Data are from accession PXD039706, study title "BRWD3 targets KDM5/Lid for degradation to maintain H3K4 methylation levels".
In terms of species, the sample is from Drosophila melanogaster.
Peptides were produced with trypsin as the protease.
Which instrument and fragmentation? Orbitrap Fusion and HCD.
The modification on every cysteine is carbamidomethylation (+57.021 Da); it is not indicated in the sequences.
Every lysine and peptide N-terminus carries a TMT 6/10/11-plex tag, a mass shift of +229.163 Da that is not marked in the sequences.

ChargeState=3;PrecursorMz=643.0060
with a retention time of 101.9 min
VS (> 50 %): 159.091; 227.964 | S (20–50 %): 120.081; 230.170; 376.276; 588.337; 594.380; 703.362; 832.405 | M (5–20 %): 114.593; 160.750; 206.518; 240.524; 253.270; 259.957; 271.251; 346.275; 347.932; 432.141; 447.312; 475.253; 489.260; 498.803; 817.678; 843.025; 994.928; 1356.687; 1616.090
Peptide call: NMIDEWDSLFAK (99%)
Molecular formula: C82[13C]8H137N17[15N]2O25S; Monoisotopic mass: 1925.9963 Da; Precursor mass error: -0.1 ppm; Matched intensity: 46%; Bonds covered: 7 of 11; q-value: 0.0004; Protein's organism: Drosophila melanogaster; Residues whose order the peaks leave open: N1-M2, W6-L9
What each peak is: 120.08 [Imm-F], 159.09 [Imm-W], 230.17 [intact tag], 376.28 [y1], 447.31 [y2], 475.25 [b2], 588.34 [b3], 594.38 [y3], 703.36 [b4], 832.41 [b5]